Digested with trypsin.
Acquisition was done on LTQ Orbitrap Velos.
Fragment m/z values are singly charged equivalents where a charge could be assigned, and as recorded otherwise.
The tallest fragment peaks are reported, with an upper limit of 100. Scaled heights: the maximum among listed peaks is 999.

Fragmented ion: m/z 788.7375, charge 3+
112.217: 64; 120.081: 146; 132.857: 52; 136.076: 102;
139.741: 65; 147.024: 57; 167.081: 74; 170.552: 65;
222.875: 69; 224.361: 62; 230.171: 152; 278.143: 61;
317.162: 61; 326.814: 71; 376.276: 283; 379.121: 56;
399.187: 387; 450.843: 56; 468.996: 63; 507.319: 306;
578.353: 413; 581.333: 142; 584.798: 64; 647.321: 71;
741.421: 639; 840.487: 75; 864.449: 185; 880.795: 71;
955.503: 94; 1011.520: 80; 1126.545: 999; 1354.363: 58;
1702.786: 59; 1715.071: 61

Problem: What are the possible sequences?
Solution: {"[TMT6plex]-FFGPGEFDPSVDVYAMK[TMT6plex]": 0.99}

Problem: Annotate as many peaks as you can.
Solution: 376.28 y1+, 507.32 y2+, 578.35 y3+, 741.42 y4+, 840.49 y5+, 581.33 b3+, 864.45 b6+, 1011.52 b7+, 1126.55 b8+, 399.19 DPSV internal, 120.08 immonium F, 136.08 immonium Y, 230.17 tag ion

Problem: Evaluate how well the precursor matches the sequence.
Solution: The expected m/z is 788.7377, making the error -0.3 ppm.

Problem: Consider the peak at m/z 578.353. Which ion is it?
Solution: The identity of the m/z 578.353 peak is y3+: the last 3 residues (AMK), charge 1+.